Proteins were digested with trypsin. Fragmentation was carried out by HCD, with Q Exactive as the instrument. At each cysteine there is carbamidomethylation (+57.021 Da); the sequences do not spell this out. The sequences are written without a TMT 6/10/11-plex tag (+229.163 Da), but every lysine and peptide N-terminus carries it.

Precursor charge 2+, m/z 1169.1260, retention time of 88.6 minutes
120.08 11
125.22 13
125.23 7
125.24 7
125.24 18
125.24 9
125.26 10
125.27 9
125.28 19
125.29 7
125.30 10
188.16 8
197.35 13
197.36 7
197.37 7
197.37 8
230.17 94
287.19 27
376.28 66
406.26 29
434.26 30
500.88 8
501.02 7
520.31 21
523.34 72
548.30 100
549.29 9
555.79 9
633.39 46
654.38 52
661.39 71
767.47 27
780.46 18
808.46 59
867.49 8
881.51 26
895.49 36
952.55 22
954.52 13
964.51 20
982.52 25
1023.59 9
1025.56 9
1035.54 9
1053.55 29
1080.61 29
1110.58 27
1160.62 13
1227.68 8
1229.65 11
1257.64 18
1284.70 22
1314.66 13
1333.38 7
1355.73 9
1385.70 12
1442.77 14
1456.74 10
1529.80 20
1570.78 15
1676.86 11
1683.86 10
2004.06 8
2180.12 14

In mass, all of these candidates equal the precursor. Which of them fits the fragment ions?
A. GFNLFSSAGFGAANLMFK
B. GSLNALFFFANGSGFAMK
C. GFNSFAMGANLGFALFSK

Candidate A: GFNLFSSAGFGAANLMFK. For the b and y ions, the match counts are 29 for A, 3 for B and 5 for C.

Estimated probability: 0.99
Assigned peaks: {"120.08": "imm. F", "230.17": "tag ion", "287.19": "b1", "376.28": "y1", "406.26": "a2", "434.26": "b2", "520.31": "a3", "523.34": "y2", "548.30": "b3", "633.39": "a4", "654.38": "y3", "661.39": "b4", "767.47": "y4", "780.46": "a5", "808.46": "b5", "867.49": "a6", "881.51": "y5", "895.49": "b6", "952.55": "y6", "954.52": "a7", "964.51": "b7-H2O", "982.52": "b7", "1023.59": "y7", "1025.56": "a8", "1035.54": "b8-H2O", "1053.55": "b8", "1080.61": "y8", "1110.58": "b9", "1160.62": "precursor-NH3^2", "1227.68": "y9", "1229.65": "a10", "1257.64": "b10", "1284.70": "y10", "1314.66": "b11", "1355.73": "y11", "1385.70": "b12", "1442.77": "y12", "1456.74": "b13", "1529.80": "y13", "1570.78": "b14", "1676.86": "y14", "1683.86": "b15"}